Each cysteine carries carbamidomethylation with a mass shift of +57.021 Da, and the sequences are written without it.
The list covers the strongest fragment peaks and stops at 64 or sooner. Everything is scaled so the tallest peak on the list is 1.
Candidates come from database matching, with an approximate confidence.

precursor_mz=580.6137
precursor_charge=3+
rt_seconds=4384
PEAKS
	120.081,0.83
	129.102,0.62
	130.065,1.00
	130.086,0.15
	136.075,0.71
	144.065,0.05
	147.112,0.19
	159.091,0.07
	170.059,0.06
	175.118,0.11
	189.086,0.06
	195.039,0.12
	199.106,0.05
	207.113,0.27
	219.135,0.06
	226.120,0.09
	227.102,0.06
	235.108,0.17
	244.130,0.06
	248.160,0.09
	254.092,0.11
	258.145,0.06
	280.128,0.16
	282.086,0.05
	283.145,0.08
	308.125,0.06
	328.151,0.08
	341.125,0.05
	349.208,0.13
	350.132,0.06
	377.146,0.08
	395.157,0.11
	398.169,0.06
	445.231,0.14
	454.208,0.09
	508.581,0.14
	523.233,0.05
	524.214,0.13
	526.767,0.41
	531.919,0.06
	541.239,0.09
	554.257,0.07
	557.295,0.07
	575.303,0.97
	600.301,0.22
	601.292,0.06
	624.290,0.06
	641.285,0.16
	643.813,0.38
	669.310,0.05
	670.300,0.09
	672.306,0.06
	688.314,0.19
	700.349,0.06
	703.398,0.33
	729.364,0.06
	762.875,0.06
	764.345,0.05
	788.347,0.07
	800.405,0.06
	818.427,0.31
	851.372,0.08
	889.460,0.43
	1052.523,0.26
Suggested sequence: N[Ammonia-loss]WGLSFYADKPETTK
Certainty: more likely than not, 70%
Competing matches: none of these (less likely, 30%)
Labelled peaks: y1 147.11 | y2 248.16 | y3 349.21 | y5 575.30 | y6 703.40 | y7 818.43 | y8 889.46 | y8++ 445.23 | y9 1052.52 | y9++ 526.77 | y10++ 600.30 | y11++ 643.81 | b3 341.13 | b4 454.21 | b5 541.24 | b6 688.31 | b7 851.37 | y1-H2O 129.10 | y1-NH3 130.09 | y5-H2O 557.30 | y7-H2O 800.41 | b5-H2O 523.23 | b5-NH3 524.21 | b6-H2O 670.30 | internal PE-CO 199.11 | internal SF-CO 207.11 | internal PE 227.10 | internal SF 235.11 | internal DK 244.13 | internal GLS 258.15 | internal PET 328.15 | internal YAD 350.13 | internal SFY 398.17 | immonium F 120.08 | immonium Y 136.08 | immonium W 159.09

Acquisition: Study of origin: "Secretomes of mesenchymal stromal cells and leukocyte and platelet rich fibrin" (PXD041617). The sample material stems from Homo sapiens. Sample conditions: material: L-PRF conditioned medium; extract: conditioned medium, 3 kDa ultrafiltration. Protease: trypsin. Peptides were fragmented with HCD and the spectra were recorded on LTQ Orbitrap Elite.